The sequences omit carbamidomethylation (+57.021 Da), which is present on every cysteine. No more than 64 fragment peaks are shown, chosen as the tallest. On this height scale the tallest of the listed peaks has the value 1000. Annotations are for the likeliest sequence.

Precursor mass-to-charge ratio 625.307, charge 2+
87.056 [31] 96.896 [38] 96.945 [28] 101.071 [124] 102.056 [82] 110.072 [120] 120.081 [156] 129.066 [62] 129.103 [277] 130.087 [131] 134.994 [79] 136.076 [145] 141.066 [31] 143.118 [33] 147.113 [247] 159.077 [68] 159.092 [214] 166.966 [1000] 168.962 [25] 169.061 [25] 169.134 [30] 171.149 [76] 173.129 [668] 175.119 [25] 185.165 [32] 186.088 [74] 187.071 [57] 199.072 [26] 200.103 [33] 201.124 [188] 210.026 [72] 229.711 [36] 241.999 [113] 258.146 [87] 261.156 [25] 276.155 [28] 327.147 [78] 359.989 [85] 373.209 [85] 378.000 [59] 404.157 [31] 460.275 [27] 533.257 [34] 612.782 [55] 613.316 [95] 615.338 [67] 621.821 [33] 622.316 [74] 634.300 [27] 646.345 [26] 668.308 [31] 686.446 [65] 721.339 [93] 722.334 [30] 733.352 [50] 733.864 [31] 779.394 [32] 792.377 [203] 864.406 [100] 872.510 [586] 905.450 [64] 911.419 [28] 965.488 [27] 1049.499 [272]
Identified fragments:
  147.113 y1
  276.155 y2
  533.257 y4
  646.345 y5
  864.406 y6
  1049.499 y8
  201.124 b2
  258.146 b3
  129.103 y1-H2O
  130.087 y1-NH3
  173.129 a2
  404.157 internal-GQW[Dioxidation]
  101.071 immonium Q
  102.056 immonium E
  159.092 immonium W
Assignment: SLGQW[Dioxidation]LQEEK
Est. probability: 0.90
Monoisotopic mass: 1248.5986 Da | Matched intensity: 36% | Bonds covered: 7 of 9 | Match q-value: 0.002

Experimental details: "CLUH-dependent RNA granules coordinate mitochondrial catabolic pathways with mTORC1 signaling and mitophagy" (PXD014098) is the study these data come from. This one is from Mus musculus. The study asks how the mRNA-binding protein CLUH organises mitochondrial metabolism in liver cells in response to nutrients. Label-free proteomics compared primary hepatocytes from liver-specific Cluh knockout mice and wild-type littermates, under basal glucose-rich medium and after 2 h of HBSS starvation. The protease here was trypsin. Spectra from Q Exactive, fragmentation method HCD.